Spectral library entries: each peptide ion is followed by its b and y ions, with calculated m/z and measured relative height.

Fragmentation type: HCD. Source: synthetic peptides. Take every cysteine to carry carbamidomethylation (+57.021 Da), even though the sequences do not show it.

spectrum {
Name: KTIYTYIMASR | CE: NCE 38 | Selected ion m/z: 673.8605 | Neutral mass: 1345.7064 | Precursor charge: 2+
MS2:
	175.119; 1000 = y1
	230.150; 192 = b2
	262.151; 115 = y2
	333.188; 192 = y3
	464.229; 173 = y4
	577.313; 231 = y5
	740.376; 365 = y6
	841.424; 788 = y7
	1004.487; 962 = y8
	1117.571; 596 = y9
	1218.619; 615 = y10
}

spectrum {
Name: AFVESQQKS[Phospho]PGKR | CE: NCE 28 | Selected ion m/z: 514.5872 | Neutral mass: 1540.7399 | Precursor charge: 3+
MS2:
	175.119; 50 = y1
	219.113; 340 = b2
	229.148; 40 = y4^2+
	318.181; 50 = b3
	447.224; 10 = b4
	457.288; 130 = y4
	504.753; 10 = y8^2+
	548.269; 190 = y9^2+
	612.790; 350 = y10^2+
	624.286; 30 = y5
	662.314; 1000 = b6
	735.859; 110 = y12^2+
	752.381; 20 = y6
}

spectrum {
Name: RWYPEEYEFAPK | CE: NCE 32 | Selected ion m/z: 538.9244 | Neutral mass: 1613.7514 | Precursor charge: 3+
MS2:
	147.113; 80 = y1
	244.166; 610 = y2
	302.156; 30 = b4^2+
	315.203; 180 = y3
	343.188; 70 = b2
	377.692; 20 = y6^2+
	462.271; 190 = y4
	506.251; 1000 = b3
	555.261; 30 = y9^2+
	591.314; 160 = y5
	732.346; 290 = b5
	754.377; 190 = y6
	861.389; 230 = b6
	883.420; 120 = y7
	1012.462; 40 = y8
	1024.452; 20 = b7
	1153.495; 20 = b8
}

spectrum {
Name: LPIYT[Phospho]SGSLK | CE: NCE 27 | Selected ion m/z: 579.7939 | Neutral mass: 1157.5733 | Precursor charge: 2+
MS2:
	147.113; 40 = y1
	211.144; 170 = b2
	260.197; 10 = y2
	324.228; 40 = b3
	404.250; 20 = y4
	487.292; 20 = b4
	491.282; 60 = y5
	523.252; 1000 = y9^2+
	672.296; 20 = y6
	835.360; 130 = y7
	948.444; 150 = y8
	1045.497; 90 = y9
}

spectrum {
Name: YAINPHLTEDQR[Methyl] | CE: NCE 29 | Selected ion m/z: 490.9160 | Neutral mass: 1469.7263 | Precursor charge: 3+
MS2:
	189.135; 80 = y1
	235.108; 320 = b2
	317.193; 680 = y2
	348.677; 10 = b6^2+
	432.220; 40 = y3
	456.730; 590 = y7^2+
	462.235; 90 = b4
	505.257; 1000 = y8^2+
	561.263; 70 = y4
	562.278; 210 = y9^2+
	618.820; 360 = y10^2+
	654.339; 470 = y11^2+
	662.310; 340 = y5
	775.394; 400 = y6
	912.453; 110 = y7
	1009.506; 240 = y8
	1123.549; 20 = y9
}

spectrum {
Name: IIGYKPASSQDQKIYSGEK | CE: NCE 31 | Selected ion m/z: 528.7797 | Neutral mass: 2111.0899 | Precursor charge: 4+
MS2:
	147.113; 70 = y1
	227.175; 100 = b2
	333.177; 30 = y3
	412.729; 10 = y7^2+
	420.209; 50 = y4
	476.759; 40 = y8^2+
	513.255; 30 = y14^3+
	555.953; 70 = y15^3+
	583.272; 100 = y5
	598.301; 10 = y10^2+
	610.307; 20 = y16^3+
	629.315; 460 = y17^3+
	641.817; 30 = y11^2+
	667.009; 320 = y18^3+
	685.333; 100 = y12^2+
	696.356; 100 = y6
	720.852; 80 = y13^2+
	769.378; 1000 = y14^2+
	824.451; 50 = y7
	833.426; 60 = y15^2+
	943.468; 20 = y17^2+
	952.510; 30 = y8
	1067.537; 30 = y9
	1195.595; 10 = y10
}

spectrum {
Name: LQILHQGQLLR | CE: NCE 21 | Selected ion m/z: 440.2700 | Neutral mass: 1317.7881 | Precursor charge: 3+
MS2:
	175.119; 20 = y1
	242.150; 300 = b2
	288.203; 20 = y2
	355.234; 30 = b3
	357.716; 10 = y6^2+
	367.221; 10 = b6^2+
	401.287; 30 = y3
	426.246; 260 = y7^2+
	482.788; 200 = y8^2+
	529.346; 10 = y4
	539.330; 1000 = y9^2+
	586.367; 80 = y5
	603.359; 290 = y10^2+
	605.377; 20 = b5
	714.426; 80 = y6
	851.485; 30 = y7
}

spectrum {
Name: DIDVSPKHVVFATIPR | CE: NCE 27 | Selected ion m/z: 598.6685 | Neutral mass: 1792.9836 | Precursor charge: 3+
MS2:
	175.119; 20 = y1
	229.118; 280 = b2
	272.172; 60 = y2
	344.145; 350 = b3
	352.708; 20 = y6^2+
	385.256; 40 = y3
	402.242; 30 = y7^2+
	443.214; 90 = b4
	446.730; 140 = b8^2+
	486.303; 240 = y4
	496.264; 310 = b9^2+
	520.306; 40 = y9^2+
	530.246; 50 = b5
	545.798; 270 = b10^2+
	557.341; 320 = y5
	584.353; 30 = y10^2+
	619.332; 70 = b11^2+
	632.880; 200 = y11^2+
	654.851; 40 = b12^2+
	676.396; 430 = y12^2+
	704.409; 750 = y6
	725.930; 200 = y13^2+
	783.444; 1000 = y14^2+
	803.477; 250 = y7
	892.452; 70 = b8
	902.546; 60 = y8
	991.521; 80 = b9
	1039.605; 60 = y9
	1090.589; 30 = b10
}

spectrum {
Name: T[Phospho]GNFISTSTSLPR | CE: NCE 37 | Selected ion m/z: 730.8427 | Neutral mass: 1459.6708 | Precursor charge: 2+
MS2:
	175.119; 150 = y1
	272.172; 170 = y2
	353.086; 80 = b3
	385.256; 40 = y3
	472.288; 40 = y4
	500.154; 20 = b4
	573.336; 70 = y5
	660.367; 160 = y6
	761.415; 180 = y7
	848.447; 1000 = y8
	961.531; 440 = y9
	1108.600; 390 = y10
	1279.664; 30 = y12
}